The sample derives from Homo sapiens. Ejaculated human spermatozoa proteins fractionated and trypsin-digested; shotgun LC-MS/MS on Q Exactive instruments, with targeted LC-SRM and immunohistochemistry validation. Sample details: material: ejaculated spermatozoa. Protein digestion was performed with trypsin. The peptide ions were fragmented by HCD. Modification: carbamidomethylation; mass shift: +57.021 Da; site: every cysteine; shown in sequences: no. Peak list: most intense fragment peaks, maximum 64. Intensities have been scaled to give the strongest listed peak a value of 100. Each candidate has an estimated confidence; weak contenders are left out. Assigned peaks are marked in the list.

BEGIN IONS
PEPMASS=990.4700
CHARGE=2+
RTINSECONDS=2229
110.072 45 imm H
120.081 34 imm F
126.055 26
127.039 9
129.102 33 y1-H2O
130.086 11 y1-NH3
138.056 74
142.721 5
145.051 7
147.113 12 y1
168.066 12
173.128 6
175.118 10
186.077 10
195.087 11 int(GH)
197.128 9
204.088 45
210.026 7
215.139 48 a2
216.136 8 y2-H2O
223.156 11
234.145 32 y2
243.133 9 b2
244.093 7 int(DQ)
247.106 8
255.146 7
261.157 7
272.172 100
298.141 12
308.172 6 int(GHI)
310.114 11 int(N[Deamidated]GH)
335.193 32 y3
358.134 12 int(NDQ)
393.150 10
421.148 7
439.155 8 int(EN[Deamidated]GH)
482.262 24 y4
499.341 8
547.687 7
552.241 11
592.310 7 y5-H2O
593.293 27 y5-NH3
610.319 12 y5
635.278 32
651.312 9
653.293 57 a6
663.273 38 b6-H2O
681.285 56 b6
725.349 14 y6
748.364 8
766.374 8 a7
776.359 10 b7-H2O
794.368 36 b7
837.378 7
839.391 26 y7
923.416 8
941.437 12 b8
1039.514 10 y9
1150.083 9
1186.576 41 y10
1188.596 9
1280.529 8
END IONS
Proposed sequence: EIEN[Deamidated]GHIFTVNDQFTSK, 0.99
Calculated mass: 1978.9272 Da; Share of listed intensity explained: 58%; From protein: Cullin-3 (CUL3, Q13618); Measured neutral mass: 1978.925 Da; Order taken from the database: E1-I2, E3-H6, T9-V10